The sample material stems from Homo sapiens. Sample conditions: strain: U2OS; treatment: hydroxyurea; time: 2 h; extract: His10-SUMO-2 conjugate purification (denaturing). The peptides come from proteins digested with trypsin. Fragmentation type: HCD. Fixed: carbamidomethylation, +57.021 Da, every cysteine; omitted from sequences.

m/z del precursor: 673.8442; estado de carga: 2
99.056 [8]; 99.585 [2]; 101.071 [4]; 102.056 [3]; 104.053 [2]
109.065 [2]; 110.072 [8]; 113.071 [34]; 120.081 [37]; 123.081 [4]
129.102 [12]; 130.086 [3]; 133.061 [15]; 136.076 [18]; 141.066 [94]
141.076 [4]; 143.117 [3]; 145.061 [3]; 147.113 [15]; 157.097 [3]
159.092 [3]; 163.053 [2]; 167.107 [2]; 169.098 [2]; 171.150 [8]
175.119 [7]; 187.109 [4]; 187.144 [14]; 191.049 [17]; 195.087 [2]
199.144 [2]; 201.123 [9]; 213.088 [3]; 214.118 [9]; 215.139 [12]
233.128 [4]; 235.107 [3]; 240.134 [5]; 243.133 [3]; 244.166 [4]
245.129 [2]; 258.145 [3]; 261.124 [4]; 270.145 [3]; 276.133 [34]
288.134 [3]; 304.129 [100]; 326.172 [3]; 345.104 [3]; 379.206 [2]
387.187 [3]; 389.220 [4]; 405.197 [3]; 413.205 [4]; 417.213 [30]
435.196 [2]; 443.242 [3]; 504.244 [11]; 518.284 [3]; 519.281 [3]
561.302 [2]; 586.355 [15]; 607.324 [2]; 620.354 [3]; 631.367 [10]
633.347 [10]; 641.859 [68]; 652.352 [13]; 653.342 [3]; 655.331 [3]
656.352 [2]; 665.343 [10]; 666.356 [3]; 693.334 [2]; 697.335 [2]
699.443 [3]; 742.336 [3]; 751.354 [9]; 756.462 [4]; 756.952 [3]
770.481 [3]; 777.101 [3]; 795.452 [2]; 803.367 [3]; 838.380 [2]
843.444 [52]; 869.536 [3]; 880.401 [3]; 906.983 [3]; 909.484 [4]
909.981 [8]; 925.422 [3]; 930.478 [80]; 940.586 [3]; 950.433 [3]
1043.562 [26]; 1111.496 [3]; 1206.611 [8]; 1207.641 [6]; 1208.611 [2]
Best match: [Carbamyl]-PYLSPDILEEK, probability 99%
Calculated mass: 1345.6765 Da; Precursor error: -2.0 ppm; Matched intensity: 57%; Bond coverage: 8 of 10; From protein: Atlastin-3 (ATL3, Q6DD88); Residues: 376-386; Organism: Homo sapiens; Order not shown by the fragments: P5-D6
Ions assigned: 102.056 -> E immonium; 113.071 -> a1; 129.102 -> y1-H2O; 130.086 -> y1-NH3; 136.076 -> Y immonium; 141.066 -> b1; 147.113 -> y1; 201.123 -> internal LS; 213.088 -> internal PD; 215.139 -> internal LE-CO; 243.133 -> internal LE; 258.145 -> y2-H2O; 276.133 -> a2; 304.129 -> b2; 326.172 -> internal PDI; 387.187 -> y3-H2O; 389.220 -> a3; 405.197 -> y3; 413.205 -> internal LSPD; 417.213 -> b3; 504.244 -> b4; 518.284 -> y4; 631.367 -> y5; 697.335 -> internal PDILEE; 843.444 -> y7; 930.478 -> y8; 1043.562 -> y9